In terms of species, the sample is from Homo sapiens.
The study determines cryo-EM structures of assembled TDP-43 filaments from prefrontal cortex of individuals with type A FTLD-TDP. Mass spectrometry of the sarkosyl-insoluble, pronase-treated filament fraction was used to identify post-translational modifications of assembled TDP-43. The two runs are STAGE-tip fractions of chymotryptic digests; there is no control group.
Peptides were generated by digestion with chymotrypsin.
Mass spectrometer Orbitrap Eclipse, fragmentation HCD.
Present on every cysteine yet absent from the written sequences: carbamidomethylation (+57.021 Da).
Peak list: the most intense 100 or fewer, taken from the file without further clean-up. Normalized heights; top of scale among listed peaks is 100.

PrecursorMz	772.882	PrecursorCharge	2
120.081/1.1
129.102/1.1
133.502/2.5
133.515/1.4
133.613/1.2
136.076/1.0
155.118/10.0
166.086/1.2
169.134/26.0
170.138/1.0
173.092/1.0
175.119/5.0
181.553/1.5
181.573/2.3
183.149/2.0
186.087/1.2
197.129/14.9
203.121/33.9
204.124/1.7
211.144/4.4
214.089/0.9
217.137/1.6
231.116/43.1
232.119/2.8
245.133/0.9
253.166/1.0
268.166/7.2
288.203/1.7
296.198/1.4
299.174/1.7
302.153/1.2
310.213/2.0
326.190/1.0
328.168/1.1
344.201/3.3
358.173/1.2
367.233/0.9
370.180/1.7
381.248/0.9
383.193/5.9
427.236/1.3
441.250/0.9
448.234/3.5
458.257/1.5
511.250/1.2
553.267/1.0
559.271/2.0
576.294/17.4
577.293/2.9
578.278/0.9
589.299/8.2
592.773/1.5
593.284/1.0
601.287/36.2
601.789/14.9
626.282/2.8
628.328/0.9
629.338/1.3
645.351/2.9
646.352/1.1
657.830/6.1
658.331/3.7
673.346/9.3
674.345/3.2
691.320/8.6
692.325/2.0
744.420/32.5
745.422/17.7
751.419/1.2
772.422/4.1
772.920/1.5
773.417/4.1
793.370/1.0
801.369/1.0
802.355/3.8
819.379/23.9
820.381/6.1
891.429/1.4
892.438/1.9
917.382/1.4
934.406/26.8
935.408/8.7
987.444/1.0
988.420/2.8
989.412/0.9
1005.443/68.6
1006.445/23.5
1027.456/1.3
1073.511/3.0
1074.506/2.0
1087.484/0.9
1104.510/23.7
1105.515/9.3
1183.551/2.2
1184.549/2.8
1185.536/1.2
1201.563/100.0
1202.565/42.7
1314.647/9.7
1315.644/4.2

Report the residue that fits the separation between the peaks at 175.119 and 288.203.
The residue matching the gap of 113.084 is leucine or isoleucine (L/I), residue mass 113.084.

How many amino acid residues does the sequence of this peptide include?
The peptide is 13 residues long.

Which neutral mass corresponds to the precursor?
1543.749 Da, which is the difference m/z − 1.00728 multiplied by 2.

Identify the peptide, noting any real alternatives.
VMLPVADQDQCIR, 0.99

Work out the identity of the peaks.
175.119 (y1) | 288.203 (y2) | 448.234 (y3) | 576.294 (y4) | 691.320 (y5) | 819.379 (y6) | 934.406 (y7) | 1005.443 (y8) | 1104.510 (y9) | 1201.563 (y10) | 601.287 (y10(2+)) | 1314.647 (y11) | 657.830 (y11(2+)) | 231.116 (b2) | 344.201 (b3) | 441.250 (b4) | 559.271 (y4-17) | 801.369 (y6-18) | 802.355 (y6-17) | 917.382 (y7-17) | 988.420 (y8-17) | 1087.484 (y9-17) | 1183.551 (y10-18) | 592.773 (y10-17(2+)) | 326.190 (b3-18) | 203.121 (a2) | 169.134 (int. PV-28) | 183.149 (int. LP-28) | 197.129 (int. PV) | 211.144 (int. LP) | 217.137 (int. ML-28) | 245.133 (int. ML) | 268.166 (int. PVA) | 310.213 (int. LPV) | 381.248 (int. LPVA) | 383.193 (int. PVAD) | 511.250 (int. PVADQ) | 626.282 (int. PVADQD) | 170.138 (int. PV-28+i) | 204.124 (a2+i) | 232.119 (b2+i) | 577.293 (y4+i) | 601.789 (y10(2+)+i) | 658.331 (y11(2+)+i) | 692.325 (y5+i) | 820.381 (y6+i) | 935.408 (y7+i) | 1006.445 (y8+i) | 1105.515 (y9+i) | 1184.549 (y10-18+i) | 1202.565 (y10+i) | 1315.644 (y11+i)

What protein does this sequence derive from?
Haptoglobin (HP, P00738), residues 299 to 311.

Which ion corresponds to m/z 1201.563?
The peak at m/z 1201.563 belongs to y10, i.e. the last 10 residues (PVADQDQCIR), charge 1+.